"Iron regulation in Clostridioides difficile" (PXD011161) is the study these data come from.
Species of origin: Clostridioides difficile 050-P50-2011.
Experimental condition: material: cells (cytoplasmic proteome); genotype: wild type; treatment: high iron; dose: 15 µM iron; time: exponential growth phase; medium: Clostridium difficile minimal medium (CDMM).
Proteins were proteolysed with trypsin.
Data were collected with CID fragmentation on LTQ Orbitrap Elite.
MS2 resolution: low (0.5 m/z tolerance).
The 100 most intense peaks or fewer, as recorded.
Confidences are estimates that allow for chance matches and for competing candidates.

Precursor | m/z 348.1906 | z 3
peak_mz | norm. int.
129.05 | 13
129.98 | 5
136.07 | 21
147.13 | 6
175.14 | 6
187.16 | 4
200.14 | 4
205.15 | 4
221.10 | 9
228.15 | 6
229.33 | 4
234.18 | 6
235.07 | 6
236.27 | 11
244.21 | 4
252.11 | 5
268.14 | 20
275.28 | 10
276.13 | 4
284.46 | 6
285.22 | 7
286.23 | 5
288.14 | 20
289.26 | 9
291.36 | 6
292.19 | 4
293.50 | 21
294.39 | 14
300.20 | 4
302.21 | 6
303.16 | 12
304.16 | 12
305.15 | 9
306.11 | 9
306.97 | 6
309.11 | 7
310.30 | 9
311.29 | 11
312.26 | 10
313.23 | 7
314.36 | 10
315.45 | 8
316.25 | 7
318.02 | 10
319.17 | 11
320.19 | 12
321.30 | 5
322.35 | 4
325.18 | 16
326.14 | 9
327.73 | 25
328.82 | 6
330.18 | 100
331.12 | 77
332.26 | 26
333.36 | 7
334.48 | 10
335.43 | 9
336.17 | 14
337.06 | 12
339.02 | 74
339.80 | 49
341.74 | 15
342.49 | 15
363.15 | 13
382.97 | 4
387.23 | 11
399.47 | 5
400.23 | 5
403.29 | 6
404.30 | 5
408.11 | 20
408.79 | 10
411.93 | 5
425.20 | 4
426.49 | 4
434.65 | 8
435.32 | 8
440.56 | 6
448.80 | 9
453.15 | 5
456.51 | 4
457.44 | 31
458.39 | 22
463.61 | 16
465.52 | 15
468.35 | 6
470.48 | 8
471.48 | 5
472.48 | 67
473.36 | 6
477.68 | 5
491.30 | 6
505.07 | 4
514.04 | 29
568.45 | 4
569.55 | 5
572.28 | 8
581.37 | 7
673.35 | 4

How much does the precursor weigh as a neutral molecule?
M = (m/z − 1.00728) × 3 = 1041.550 Da.

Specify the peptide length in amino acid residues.
It contains 8 residues.

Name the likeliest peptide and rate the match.
1. VKKDDFYK	very strong

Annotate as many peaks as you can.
[(472.48, "y7++"), (457.44, "y3"), (136.07, "Imm-Y"), (408.11, "y6++"), (342.49, "prec-H2O+++"), (129.05, "y1-H2O"), (236.27, "b4++"), (310.30, "y2"), (448.80, "b7++"), (572.28, "y4"), (228.15, "b2"), (147.13, "y1")]

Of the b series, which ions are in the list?
b2, b4 and b7.